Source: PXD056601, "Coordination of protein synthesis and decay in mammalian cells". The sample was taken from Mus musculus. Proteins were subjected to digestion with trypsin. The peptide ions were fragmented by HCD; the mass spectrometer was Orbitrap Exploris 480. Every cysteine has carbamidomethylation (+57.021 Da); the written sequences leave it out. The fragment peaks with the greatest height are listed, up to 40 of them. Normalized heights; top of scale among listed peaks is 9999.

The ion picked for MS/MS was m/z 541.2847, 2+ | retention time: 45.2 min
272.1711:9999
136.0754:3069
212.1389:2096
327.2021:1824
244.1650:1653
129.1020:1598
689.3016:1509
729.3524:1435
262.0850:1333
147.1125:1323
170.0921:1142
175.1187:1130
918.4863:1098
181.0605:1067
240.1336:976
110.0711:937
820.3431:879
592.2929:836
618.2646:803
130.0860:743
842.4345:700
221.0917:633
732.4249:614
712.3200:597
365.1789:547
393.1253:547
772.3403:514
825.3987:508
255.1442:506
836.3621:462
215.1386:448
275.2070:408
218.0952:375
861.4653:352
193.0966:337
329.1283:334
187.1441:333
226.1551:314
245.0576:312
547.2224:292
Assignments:
y1 +K 147.1125
y2 +K 275.2070
y7 732.4249
y8 +E 861.4653
y9 +G 918.4863
b2 +YG 221.0917
y1-H2O 129.1020
y1-NH3 130.0860
a2 193.0966
imm. Y 136.0754
Peptide matches:
  YGESAEAVKK | good
Chemical formula: C47H76N12O17
Mass error: +9.0 ppm
Share of listed intensity explained: 23%
Bonds covered: 5 of 9
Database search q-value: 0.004
Protein: RNA-binding protein FXR1 (Fxr1, Q61584)
Protein positions: 265-274
Precursor neutral mass: 1080.555 Da
Specificity: one end was not made by the enzyme
Order not fixed by the main ion series: S4-V8